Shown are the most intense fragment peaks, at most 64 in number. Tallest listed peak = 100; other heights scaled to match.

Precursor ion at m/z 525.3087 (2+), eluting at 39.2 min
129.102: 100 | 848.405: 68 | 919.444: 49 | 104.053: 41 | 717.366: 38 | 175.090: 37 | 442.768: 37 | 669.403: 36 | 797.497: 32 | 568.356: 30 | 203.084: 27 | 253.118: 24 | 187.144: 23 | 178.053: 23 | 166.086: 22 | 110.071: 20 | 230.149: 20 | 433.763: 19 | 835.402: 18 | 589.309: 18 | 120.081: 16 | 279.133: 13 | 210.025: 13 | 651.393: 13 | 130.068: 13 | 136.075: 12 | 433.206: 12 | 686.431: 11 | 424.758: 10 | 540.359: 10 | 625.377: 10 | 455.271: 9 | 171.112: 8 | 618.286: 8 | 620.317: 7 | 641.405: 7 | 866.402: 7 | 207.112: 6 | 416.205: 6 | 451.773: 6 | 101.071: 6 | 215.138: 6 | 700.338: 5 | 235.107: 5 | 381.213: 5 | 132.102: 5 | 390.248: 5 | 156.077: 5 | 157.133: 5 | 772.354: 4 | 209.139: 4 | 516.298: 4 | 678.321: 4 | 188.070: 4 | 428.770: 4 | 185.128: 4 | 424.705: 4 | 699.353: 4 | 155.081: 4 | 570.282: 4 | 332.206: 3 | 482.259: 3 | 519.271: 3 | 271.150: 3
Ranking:
* GGRAIITKSF | near certain, 99%
Molecular formula: C47H80N14O13 | Monoisotopic mass: 1048.6029 Da | Precursor error: -0.1 ppm | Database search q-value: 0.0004 | Protein match: Aconitate hydratase, mitochondrial (ACO2, Q99798) | Position in protein: 682-691
Annotated peaks:
129.102: 100 (unknown) | 848.405: 68 (unknown) | 919.444: 49 (unknown) | 104.053: 41 (unknown) | 717.366: 38 (unknown) | 175.090: 37 (unknown) | 442.768: 37 (b9++) | 669.403: 36 (b7) | 797.497: 32 (b8) | 568.356: 30 (b6) | 203.084: 27 (unknown) | 253.118: 24 (y2) | 187.144: 23 (unknown) | 178.053: 23 (unknown) | 166.086: 22 (y1) | 110.071: 20 (unknown) | 230.149: 20 (unknown) | 433.763: 19 (b9-H2O++) | 835.402: 18 (unknown) | 589.309: 18 (unknown) | 120.081: 16 (imm. F) | 279.133: 13 (unknown) | 210.025: 13 (unknown) | 651.393: 13 (b7-H2O) | 130.068: 13 (unknown) | 136.075: 12 (unknown) | 433.206: 12 (unknown) | 686.431: 11 (unknown) | 424.758: 10 (unknown) | 540.359: 10 (a6) | 625.377: 10 (unknown) | 455.271: 9 (b5) | 171.112: 8 (unknown) | 618.286: 8 (unknown) | 620.317: 7 (unknown) | 641.405: 7 (a7) | 866.402: 7 (unknown) | 207.112: 6 (unknown) | 416.205: 6 (unknown) | 451.773: 6 (unknown) | 101.071: 6 (unknown) | 215.138: 6 (unknown) | 700.338: 5 (unknown) | 235.107: 5 (y2-H2O) | 381.213: 5 (y3) | 132.102: 5 (unknown) | 390.248: 5 (b8-H2O++) | 156.077: 5 (unknown) | 157.133: 5 (unknown) | 772.354: 4 (unknown) | 209.139: 4 (unknown) | 516.298: 4 (p-H2O++) | 678.321: 4 (unknown) | 188.070: 4 (unknown) | 428.770: 4 (unknown) | 185.128: 4 (unknown) | 424.705: 4 (unknown) | 699.353: 4 (unknown) | 155.081: 4 (unknown) | 570.282: 4 (unknown) | 332.206: 3 (unknown) | 482.259: 3 (y4) | 519.271: 3 (unknown) | 271.150: 3 (b3)
Another precursor seems to contribute: MAMQRPGPY, charge 2, m/z 525.75; its peaks: b2 203.084, y2 279.133, y4 433.206, y5 589.309, b5 618.286, y6 717.366, b7 772.354, y7 848.405, y8 919.444

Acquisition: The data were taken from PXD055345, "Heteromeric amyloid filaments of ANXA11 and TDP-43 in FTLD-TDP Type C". The origin of the sample is Homo sapiens. Experimental condition: material: prefrontal cortex, sarkosyl-insoluble filament extract; clinical group: FTLD-TDP type C; extract: sarkosyl-insoluble, chymotrypsin digest; fraction: 3. The protease used was chymotrypsin. Spectra were acquired by HCD fragmentation; the instrument was Q Exactive Plus.